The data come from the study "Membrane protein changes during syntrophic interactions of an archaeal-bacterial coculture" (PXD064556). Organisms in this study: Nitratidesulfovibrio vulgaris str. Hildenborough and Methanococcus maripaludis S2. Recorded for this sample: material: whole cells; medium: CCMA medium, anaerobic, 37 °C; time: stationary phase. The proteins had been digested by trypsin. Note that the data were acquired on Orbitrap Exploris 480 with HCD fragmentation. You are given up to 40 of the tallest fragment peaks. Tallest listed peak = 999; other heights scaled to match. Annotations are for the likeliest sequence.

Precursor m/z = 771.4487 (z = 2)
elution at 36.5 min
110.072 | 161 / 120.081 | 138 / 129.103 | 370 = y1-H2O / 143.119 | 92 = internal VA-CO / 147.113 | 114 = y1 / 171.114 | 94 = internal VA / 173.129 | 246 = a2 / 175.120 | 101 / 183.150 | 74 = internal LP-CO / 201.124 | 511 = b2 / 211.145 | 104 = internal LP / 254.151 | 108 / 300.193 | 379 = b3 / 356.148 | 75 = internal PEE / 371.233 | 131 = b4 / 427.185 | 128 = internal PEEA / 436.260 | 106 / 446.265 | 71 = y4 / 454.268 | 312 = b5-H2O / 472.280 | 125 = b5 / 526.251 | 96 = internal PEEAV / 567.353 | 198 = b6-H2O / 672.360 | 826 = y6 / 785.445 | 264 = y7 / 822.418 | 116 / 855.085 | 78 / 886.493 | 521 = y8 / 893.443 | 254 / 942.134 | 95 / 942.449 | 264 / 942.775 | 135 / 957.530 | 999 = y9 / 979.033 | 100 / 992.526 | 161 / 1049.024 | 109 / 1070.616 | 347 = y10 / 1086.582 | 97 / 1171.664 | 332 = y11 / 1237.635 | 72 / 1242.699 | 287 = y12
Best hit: SLVATIATLPEEAVK - 0.99
PTMs: none
Elemental formula: C69H120N16O23
Matched intensity: 76%
Cleavages seen: 10 of 14
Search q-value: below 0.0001
Protein: uroporphyrinogen-III C-methyltransferase (DVU_0734, Q72E45)
Residues: 206-220
Precursor neutral mass: 1540.883 Da
Stretches of unproven order: S1-L2, P10-E11, E12-V14